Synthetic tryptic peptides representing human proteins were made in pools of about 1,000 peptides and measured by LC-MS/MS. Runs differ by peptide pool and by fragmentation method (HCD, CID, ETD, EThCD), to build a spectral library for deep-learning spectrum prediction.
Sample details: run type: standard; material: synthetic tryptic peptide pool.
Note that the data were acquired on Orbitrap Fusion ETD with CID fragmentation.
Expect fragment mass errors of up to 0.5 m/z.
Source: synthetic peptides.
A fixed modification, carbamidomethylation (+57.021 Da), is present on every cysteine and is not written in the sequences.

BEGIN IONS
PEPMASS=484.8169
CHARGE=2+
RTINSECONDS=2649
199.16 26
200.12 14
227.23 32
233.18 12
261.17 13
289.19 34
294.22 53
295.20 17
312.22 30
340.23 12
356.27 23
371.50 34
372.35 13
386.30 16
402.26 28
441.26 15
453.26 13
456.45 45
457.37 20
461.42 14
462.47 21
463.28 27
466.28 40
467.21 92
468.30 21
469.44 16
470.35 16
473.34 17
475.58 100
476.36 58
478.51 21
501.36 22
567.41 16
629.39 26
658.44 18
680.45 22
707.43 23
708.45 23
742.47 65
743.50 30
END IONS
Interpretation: ILLQVLGGR 0.99
PTMs: none; Elemental formula: C44H81N13O11; Error: +1.4 ppm; Intensity explained: 39%; Measured neutral mass: 967.619 Da; Order not fixed by the main ion series: G7-R9
Peak assignments:
- y3, 289.19
- y4, 402.26
- y5, 501.36
- y6, 629.39
- y7, 742.47
- b2, 227.23
- b3, 340.23
- b5, 567.41
- b6, 680.45
- a2, 199.16
- a3, 312.22
- precursor-H2O++, 475.58
- y7 M+1, 743.50